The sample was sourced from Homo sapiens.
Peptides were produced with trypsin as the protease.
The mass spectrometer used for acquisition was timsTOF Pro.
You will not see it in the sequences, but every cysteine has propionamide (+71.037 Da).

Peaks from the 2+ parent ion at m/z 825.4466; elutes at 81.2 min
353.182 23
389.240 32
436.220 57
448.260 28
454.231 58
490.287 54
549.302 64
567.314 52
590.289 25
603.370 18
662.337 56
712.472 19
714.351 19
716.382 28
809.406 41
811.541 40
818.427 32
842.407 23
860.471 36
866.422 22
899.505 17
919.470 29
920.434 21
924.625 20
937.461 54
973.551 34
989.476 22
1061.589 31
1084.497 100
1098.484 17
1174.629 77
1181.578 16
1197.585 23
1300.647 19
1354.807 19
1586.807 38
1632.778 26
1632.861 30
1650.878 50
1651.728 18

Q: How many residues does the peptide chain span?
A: Number of residues: 15.

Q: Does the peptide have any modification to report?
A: Modifications to report: none.

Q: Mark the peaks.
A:
- 389.240: y3
- 490.287: y4
- 603.370: y5
- 860.471: y7
- 973.551: y8
- 1174.629: y10
- 716.382: y13²⁺
- 590.289: b6

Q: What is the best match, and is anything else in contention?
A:
#1 AFSGLNSLEQLTLEK	99%

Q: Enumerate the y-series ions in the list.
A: y3, y4, y5, y7, y8, y10 and y13.

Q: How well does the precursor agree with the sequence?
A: The m/z should be 825.4409 in theory, so the error is +6.9 ppm.

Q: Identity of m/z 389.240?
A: It is y3 at m/z 389.240: the last 3 residues (LEK), charge 1+.